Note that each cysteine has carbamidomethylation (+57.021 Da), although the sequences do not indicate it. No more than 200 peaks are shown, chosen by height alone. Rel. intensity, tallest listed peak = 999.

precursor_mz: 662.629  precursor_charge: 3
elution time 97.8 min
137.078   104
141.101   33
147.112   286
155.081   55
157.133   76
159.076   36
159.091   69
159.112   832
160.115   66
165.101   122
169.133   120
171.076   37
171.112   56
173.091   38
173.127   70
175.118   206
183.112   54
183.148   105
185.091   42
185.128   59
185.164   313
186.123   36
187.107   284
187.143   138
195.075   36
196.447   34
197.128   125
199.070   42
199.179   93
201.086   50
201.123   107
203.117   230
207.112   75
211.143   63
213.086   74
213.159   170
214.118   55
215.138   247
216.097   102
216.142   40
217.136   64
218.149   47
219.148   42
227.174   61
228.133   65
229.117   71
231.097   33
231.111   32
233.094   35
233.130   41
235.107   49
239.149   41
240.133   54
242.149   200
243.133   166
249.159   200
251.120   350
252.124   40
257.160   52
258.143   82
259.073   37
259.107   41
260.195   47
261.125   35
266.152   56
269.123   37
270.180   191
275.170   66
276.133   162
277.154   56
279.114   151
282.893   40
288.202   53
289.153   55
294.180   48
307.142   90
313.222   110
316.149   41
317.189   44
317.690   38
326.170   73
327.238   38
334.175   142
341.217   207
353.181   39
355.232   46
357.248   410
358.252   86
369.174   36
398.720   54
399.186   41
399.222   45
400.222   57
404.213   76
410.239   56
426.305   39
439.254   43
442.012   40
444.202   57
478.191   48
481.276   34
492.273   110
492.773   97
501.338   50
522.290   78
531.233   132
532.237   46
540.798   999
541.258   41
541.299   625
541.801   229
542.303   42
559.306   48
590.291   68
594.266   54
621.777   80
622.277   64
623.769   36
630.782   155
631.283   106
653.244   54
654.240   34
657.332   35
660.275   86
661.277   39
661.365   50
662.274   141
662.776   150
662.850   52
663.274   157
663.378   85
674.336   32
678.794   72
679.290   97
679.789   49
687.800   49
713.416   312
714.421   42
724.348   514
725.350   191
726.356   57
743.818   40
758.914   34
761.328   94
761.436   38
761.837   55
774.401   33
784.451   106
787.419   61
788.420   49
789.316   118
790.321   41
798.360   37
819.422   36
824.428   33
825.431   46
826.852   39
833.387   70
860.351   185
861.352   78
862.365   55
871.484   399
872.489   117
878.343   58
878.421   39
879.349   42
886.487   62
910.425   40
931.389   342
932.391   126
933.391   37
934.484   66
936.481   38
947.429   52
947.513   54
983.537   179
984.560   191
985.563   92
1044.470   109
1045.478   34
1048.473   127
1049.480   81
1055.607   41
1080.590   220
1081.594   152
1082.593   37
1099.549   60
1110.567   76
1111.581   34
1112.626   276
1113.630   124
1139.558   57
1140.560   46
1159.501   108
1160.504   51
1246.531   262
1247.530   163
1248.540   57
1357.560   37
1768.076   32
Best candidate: SVFMFQSDIAAEESHCK
Assignment confidence: 0.99
Close rivals: none
Calculated mass: 1984.8659 Da
Species: Sparus aurata
Observed mass: 1984.865 Da
Order taken from the database: S1-V2
Matched peaks: {"159.11": "a2", "931.39": "y8", "147.11": "y1", "187.11": "b2", "1246.53": "y11", "860.35": "y7", "1247.53": "y11 isotope", "334.18": "b3", "531.23": "y4", "932.39": "y8 isotope", "789.32": "y6", "1044.47": "y9", "1159.50": "y10", "679.29": "y12-NH3 2+", "761.33": "y13 2+", "307.14": "y2", "660.28": "y5", "861.35": "y7 isotope", "678.79": "y12-H2O 2+", "160.12": "a2 isotope", "444.20": "y3", "1248.54": "y11 2nd isotope", "594.27": "b5-H2O", "1160.50": "y10 isotope", "687.80": "y12 2+", "679.79": "y12-NH3 2+ isotope", "478.19": "int(FQSD)", "532.24": "y4 isotope", "316.15": "int(SDI)", "790.32": "y6 isotope", "661.28": "y5 isotope", "826.85": "y14 2+", "933.39": "y8 2nd isotope", "1357.56": "y12-NH3", "623.77": "y11 2+", "1045.48": "y9 isotope"}
Likely co-fragmented peptide: VLGAISAPDLIQK [z=2] - b2 213.16, b3 270.18, y2 275.17, b4 341.22, y4 501.34, y6 713.42, y7 784.45, y8 871.48, y10 1055.61, y11 1112.63

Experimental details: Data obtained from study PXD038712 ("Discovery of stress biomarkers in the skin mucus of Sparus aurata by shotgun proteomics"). Sample species: Sparus aurata. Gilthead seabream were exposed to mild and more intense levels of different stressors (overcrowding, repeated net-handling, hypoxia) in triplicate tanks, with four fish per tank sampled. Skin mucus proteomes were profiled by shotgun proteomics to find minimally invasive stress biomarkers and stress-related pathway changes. Conditions of this sample: material: skin mucus; treatment: hypoxia. The peptides come from proteins digested with trypsin. These spectra were measured on Q Exactive.